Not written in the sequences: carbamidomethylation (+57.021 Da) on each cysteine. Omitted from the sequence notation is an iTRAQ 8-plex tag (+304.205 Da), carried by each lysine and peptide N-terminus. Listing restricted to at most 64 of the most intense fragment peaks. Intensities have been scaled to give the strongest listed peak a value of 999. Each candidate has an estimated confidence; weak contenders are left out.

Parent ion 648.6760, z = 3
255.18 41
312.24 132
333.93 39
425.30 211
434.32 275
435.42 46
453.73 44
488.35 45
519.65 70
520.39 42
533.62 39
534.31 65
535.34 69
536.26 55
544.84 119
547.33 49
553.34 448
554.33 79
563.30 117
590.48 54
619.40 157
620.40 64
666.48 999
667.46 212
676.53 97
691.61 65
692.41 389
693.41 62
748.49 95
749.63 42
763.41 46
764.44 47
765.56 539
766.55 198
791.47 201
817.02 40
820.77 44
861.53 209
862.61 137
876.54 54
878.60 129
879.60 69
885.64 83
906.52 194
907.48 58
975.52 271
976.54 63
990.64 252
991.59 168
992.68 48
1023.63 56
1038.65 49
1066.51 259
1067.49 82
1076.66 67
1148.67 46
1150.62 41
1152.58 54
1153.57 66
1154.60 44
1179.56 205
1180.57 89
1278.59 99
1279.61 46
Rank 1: EEEVDCLVLQLHR
Confidence in the match: near certain
Modifications: only the fixed ones
Error: -1.4 ppm
Backbone bonds with an ion: 12 of 12
Protein match: MIF4G domain-containing protein (Mif4gd, Q6AXU7)
Residues: 145-157
Measured neutral mass: 1943.006 Da
Order not fixed by the main ion series: none
Marked peaks: 666.48 y(5), 765.56 y(6), 553.34 y(4), 692.41 b(3), 434.32 b(1), 1066.51 b(6), 667.46 y(5) M+1, 425.30 y(3), 1179.56 b(7), 791.47 b(4), 766.55 y(6) M+1, 906.52 b(5), 312.24 y(2), 878.60 y(7), 563.30 b(2), 1278.59 b(8), 748.49 y(6)-NH3, 1180.57 b(7) M+1, 885.64 b(12)^2, 1067.49 b(6) M+1, 554.33 y(4) M+1, 879.60 y(7) M+1, 1153.57 y(9), 691.61 y(11)^2, 693.41 b(3) M+1, 907.48 b(5) M+1, 876.54 b(12)-H2O^2, 590.48 b(7)^2, 1038.65 y(8), 435.42 b(1) M+1, 1279.61 b(8) M+1, 1154.60 y(9) M+1, 749.63 y(6)-NH3 M+1, 817.02 b(11)^2, 333.93 y(5)^2

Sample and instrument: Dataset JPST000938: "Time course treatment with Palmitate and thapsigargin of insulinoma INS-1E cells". The biological source of the sample is Rattus rattus. Conditions of this sample: material: INS-1E insulinoma cells; strain: INS-1E. Protease for the digest: trypsin. MS/MS on LTQ Orbitrap Velos, fragmentation by CID. Fragment tolerance: 0.5 m/z.